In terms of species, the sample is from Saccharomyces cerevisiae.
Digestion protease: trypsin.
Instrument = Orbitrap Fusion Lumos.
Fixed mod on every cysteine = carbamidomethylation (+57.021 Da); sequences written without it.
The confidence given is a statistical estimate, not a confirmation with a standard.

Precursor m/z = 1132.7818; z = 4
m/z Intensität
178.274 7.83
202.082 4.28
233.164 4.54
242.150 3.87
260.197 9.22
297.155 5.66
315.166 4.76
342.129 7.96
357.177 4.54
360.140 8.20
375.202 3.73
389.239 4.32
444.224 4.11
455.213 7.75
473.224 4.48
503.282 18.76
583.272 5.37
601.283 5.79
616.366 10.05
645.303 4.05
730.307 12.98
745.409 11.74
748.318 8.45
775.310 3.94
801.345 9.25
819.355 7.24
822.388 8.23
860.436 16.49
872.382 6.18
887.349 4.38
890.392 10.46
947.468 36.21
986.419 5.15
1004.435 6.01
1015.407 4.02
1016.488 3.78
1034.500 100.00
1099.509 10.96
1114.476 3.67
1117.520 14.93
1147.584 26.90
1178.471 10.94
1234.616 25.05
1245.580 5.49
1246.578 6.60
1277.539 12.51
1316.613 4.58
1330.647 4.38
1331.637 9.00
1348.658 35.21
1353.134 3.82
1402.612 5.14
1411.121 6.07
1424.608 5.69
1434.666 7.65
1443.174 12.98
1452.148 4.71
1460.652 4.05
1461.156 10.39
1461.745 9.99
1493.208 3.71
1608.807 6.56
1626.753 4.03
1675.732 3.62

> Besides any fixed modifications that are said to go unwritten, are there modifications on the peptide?
Reportable modification: yes; oxidation on M6.

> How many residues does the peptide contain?
Length: 39 residues.

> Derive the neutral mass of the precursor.
Neutral mass: 4527.098 Da; formula: (m/z − 1.00728) × 4.

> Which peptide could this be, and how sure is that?
ETELQM[Oxidation]AANLQANNVYQDNERDQEVFLNSLSSDEINELK [0.99]

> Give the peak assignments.
260.197 = y2, 389.239 = y3, 503.282 = y4, 616.366 = y5, 745.409 = y6, 860.436 = y7, 947.468 = y8, 1034.500 = y9, 1147.584 = y10, 1234.616 = y11, 1348.658 = y12, 1461.745 = y13, 1608.807 = y14, 1443.174 = y24^2, 360.140 = b3, 473.224 = b4, 601.283 = b5, 748.318 = b6, 819.355 = b7, 890.392 = b8, 1004.435 = b9, 1117.520 = b10, 1245.580 = b11, 1316.613 = b12, 1411.121 = b24^2, 1460.652 = b25^2, 1016.488 = y9-H2O, 1330.647 = y12-H2O, 1331.637 = y12-NH3, 1353.134 = y23-NH3^2, 1434.666 = y24-NH3^2, 342.129 = b3-H2O, 455.213 = b4-H2O, 583.272 = b5-H2O, 730.307 = b6-H2O, 801.345 = b7-H2O, 872.382 = b8-H2O, 986.419 = b9-H2O, 1099.509 = b10-H2O, 1626.753 = b15-NH3, 1402.612 = b24-NH3^2, 1452.148 = b25-NH3^2, 202.082 = int NS, 242.150 = int LQ, 297.155 = int LNS-H2O, 315.166 = int LNS, 357.177 = int QEV, 375.202 = int FLN, 1246.578 = b11 iso1, 1461.156 = b25^2 iso1

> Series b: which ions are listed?
b3, b4, b5, b6, b7, b8, b9, b10, b11, b12, b24 and b25.

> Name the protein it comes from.
DNA replication licensing factor MCM6 (MCM6, P53091), residues 479 to 517.

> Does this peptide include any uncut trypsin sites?
The missed-cleavage count is 1, with no cut after R21.